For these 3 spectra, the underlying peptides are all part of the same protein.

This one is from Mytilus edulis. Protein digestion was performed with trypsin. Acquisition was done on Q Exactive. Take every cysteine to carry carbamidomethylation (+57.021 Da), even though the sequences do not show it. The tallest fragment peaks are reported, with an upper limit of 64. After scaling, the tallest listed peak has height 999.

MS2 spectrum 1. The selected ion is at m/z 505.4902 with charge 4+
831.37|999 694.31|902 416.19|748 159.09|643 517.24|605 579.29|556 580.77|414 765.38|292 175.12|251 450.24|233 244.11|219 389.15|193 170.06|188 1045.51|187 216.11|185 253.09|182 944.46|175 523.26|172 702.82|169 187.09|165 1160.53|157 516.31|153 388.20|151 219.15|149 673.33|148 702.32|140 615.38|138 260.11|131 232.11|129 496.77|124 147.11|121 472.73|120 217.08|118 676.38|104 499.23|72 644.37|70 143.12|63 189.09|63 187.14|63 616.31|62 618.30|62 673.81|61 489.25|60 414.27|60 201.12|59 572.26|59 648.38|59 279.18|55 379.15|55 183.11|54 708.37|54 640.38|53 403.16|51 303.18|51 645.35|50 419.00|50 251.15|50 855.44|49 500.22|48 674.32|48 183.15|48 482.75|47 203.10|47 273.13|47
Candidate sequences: {"KCVEVGWDTLHDEFQR": "99%"}
Marked peaks:
imm. W 159.09
y1 175.12
internal DT-28 189.09
internal GW-28 216.11
internal DT 217.08
internal CV-28 232.11
internal GW 244.11
internal LH 251.15
internal HD 253.09
internal CV 260.11
y2 303.18
b3 388.20
internal CVE 389.15
internal WDT 403.16
y6(2+) 416.19
y3 450.24
y7(2+) 472.73
a4 489.25
b4-18 499.23
b4-17 500.22
b4 517.24
y8(2+) 523.26
y9-17(2+) 572.26
y4 579.29
y9(2+) 580.77
b5 616.31
b6 673.33
y10(2+) 673.81
y5 694.31
y11(2+) 702.32
y11(2+) 13C 702.82
y6 831.37
y7 944.46
y8 1045.51
y9 1160.53

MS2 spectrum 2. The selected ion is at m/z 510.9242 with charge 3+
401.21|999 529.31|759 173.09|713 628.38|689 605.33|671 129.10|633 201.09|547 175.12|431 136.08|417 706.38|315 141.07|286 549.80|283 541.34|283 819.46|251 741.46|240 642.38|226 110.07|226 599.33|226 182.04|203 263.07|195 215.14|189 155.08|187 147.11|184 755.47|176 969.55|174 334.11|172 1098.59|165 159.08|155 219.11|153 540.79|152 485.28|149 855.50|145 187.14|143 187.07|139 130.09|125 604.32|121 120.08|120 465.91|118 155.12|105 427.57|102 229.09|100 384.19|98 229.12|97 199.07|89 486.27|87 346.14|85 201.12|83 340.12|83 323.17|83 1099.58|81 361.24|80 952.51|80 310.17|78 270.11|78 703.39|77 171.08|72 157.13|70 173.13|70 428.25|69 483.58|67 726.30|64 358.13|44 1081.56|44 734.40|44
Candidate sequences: {"ADM(+15.99)VENNLVKPER": "99%"}
Marked peaks:
a2 159.08
y1 175.12
b2 187.07
b3-64 270.11
b3 334.11
internal ENN-18 340.12
internal ENN 358.13
y3-17 384.19
y3 401.21
y7(2+) 428.25
y8(2+) 485.28
y4 529.31
y9-18(2+) 540.79
y9(2+) 549.80
y10(2+) 599.33
y5 628.38
y6 741.46
y7 855.50
y8-17 952.51
y8 969.55
y9-17 1081.56
y9 1098.59
Likely co-fragmented peptide: AEITPM(+15.99)TLK (2+, m/z 510.28): y1 147.11, b2 201.09, y3 361.24, y5 605.33, y6 706.38, y7 819.46

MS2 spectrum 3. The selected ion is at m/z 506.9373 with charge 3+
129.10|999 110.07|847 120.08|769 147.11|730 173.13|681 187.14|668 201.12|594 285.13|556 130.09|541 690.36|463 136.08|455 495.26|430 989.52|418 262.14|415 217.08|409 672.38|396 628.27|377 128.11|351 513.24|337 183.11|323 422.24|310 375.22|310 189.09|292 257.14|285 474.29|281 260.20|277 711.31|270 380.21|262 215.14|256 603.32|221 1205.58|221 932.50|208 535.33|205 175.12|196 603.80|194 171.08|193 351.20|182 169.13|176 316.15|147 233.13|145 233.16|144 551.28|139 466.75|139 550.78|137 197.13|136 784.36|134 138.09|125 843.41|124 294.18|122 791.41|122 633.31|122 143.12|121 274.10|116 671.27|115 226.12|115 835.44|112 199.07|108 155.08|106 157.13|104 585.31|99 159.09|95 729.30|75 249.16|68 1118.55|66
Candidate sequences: {"VTLSEGPYHIAGFK": "99%"}
Marked peaks:
imm. H 110.07
imm. F 120.08
y1-18 129.10
y1-17 130.09
imm. Y 136.08
y1 147.11
internal GP 155.08
a2 173.13
b2-18 183.11
internal TL-28 187.14
internal SE-28 189.09
internal TL-18 197.13
internal SE-18 199.07
b2 201.12
internal TL 215.14
internal SE 217.08
internal SEG 274.10
y2 294.18
y3 351.20
y4 422.24
y8(2+) 466.75
y9(2+) 495.26
y5 535.33
y10-18(2+) 550.78
y10-17(2+) 551.28
y6 672.38
y7 835.44
y8 932.50
y9 989.52
y10 1118.55
y11 1205.58

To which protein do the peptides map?
Dynamin-like GTPase OPA1, mitochondrial (MEDL_40727, A0A8S3TBF0).

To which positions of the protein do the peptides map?
VTLSEGPYHIAGFK (81-94), ADMVENNLVKPER (221-233), KCVEVGWDTLHDEFQR (420-435).

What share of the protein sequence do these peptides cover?
In residues: 43 of 713, or 6%.